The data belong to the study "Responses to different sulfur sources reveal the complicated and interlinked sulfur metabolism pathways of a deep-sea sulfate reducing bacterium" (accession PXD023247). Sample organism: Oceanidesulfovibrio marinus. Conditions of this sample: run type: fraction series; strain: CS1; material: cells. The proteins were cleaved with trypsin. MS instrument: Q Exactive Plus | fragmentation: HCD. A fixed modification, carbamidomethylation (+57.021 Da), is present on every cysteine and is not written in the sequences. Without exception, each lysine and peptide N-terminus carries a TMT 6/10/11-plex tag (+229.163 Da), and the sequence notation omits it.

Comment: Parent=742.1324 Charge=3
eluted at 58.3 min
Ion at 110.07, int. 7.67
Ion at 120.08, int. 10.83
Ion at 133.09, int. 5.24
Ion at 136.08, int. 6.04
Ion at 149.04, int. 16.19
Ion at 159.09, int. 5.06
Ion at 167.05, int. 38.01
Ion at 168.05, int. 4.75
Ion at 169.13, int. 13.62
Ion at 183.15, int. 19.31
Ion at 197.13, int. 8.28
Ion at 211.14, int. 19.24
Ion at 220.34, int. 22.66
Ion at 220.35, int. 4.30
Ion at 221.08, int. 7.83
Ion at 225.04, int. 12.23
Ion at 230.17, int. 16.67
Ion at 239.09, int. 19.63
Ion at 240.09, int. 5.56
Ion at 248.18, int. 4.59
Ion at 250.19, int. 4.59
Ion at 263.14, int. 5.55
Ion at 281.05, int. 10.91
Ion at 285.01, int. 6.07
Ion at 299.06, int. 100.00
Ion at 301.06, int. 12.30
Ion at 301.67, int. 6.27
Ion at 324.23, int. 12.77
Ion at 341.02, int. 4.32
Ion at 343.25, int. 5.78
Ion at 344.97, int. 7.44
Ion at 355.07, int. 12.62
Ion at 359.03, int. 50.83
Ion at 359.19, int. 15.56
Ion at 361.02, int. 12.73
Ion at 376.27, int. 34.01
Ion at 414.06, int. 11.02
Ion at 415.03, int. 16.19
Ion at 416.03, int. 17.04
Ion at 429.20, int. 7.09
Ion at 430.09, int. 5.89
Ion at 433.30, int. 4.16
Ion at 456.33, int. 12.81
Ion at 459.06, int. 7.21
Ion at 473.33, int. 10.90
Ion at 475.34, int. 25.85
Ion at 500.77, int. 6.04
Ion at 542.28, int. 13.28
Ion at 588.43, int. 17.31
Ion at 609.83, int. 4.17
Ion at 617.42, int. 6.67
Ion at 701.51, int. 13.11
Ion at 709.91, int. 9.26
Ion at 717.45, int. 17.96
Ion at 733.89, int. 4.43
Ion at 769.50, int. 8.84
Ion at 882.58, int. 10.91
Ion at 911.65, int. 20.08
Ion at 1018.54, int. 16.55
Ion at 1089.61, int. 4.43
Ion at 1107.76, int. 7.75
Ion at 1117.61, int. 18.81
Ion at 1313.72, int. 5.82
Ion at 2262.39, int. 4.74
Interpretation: LIEGW(diox)TGVPVPILLVK [moderate, 80%]
Fragment ions:
Ion at 110.07, int. 7.67 <?>
Ion at 120.08, int. 10.83 <?>
Ion at 133.09, int. 5.24 <?>
Ion at 136.08, int. 6.04 <?>
Ion at 149.04, int. 16.19 <?>
Ion at 159.09, int. 5.06 <immonium W>
Ion at 167.05, int. 38.01 <?>
Ion at 168.05, int. 4.75 <?>
Ion at 169.13, int. 13.62 <?>
Ion at 183.15, int. 19.31 <?>
Ion at 197.13, int. 8.28 <?>
Ion at 211.14, int. 19.24 <?>
Ion at 220.34, int. 22.66 <?>
Ion at 220.35, int. 4.30 <?>
Ion at 221.08, int. 7.83 <?>
Ion at 225.04, int. 12.23 <?>
Ion at 230.17, int. 16.67 <whole tag>
Ion at 239.09, int. 19.63 <?>
Ion at 240.09, int. 5.56 <?>
Ion at 248.18, int. 4.59 <?>
Ion at 250.19, int. 4.59 <?>
Ion at 263.14, int. 5.55 <?>
Ion at 281.05, int. 10.91 <?>
Ion at 285.01, int. 6.07 <?>
Ion at 299.06, int. 100.00 <?>
Ion at 301.06, int. 12.30 <?>
Ion at 301.67, int. 6.27 <?>
Ion at 324.23, int. 12.77 <internal PIL>
Ion at 341.02, int. 4.32 <?>
Ion at 343.25, int. 5.78 <b1>
Ion at 344.97, int. 7.44 <?>
Ion at 355.07, int. 12.62 <?>
Ion at 359.03, int. 50.83 <?>
Ion at 359.19, int. 15.56 <?>
Ion at 361.02, int. 12.73 <?>
Ion at 376.27, int. 34.01 <y1>
Ion at 414.06, int. 11.02 <?>
Ion at 415.03, int. 16.19 <?>
Ion at 416.03, int. 17.04 <?>
Ion at 429.20, int. 7.09 <?>
Ion at 430.09, int. 5.89 <?>
Ion at 433.30, int. 4.16 <?>
Ion at 456.33, int. 12.81 <y6 2+>
Ion at 459.06, int. 7.21 <?>
Ion at 473.33, int. 10.90 <?>
Ion at 475.34, int. 25.85 <y2>
Ion at 500.77, int. 6.04 <?>
Ion at 542.28, int. 13.28 <?>
Ion at 588.43, int. 17.31 <y3>
Ion at 609.83, int. 4.17 <?>
Ion at 617.42, int. 6.67 <?>
Ion at 701.51, int. 13.11 <y4>
Ion at 709.91, int. 9.26 <?>
Ion at 717.45, int. 17.96 <?>
Ion at 733.89, int. 4.43 <?>
Ion at 769.50, int. 8.84 <?>
Ion at 882.58, int. 10.91 <?>
Ion at 911.65, int. 20.08 <y6>
Ion at 1018.54, int. 16.55 <b7>
Ion at 1089.61, int. 4.43 <a8>
Ion at 1107.76, int. 7.75 <y8>
Ion at 1117.61, int. 18.81 <b8>
Ion at 1313.72, int. 5.82 <b10>
Ion at 2262.39, int. 4.74 <?>